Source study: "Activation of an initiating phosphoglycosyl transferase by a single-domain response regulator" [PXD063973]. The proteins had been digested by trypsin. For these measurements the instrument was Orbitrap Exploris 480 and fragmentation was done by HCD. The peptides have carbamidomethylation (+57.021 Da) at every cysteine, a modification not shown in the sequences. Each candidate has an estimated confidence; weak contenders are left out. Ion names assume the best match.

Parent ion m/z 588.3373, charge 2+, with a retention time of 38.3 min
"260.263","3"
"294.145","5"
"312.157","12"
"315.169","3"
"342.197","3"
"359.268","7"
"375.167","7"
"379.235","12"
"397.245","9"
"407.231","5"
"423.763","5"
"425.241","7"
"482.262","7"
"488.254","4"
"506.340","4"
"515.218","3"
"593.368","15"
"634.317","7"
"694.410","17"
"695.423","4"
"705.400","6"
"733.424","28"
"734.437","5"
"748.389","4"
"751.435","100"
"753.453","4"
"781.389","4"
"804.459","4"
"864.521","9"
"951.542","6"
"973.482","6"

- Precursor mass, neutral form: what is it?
  Multiplying (m/z − 1.00728) by 2 gives a neutral mass of 1174.660 Da.

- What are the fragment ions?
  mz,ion
359.268,y3
506.340,y4
593.368,y5
694.410,y6
751.435,y7
864.521,y8
951.542,y9
312.157,b3
425.241,b4
482.262,b5
733.424,y7-18
423.763,y8-18^2
294.145,b3-18
407.231,b4-18
397.245,a4

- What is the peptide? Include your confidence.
  [Gln->pyro-Glu]-QLSLGTSFLVK
Reliability: confident, 99%

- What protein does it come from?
  DUF481 domain-containing protein (MXAN_6090, Q1CZE8), residues 296 to 306.

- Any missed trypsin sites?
  No missed cleavages.

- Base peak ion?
  m/z 751.435 = y7; the last 7 residues (GTSFLVK), charge 1+.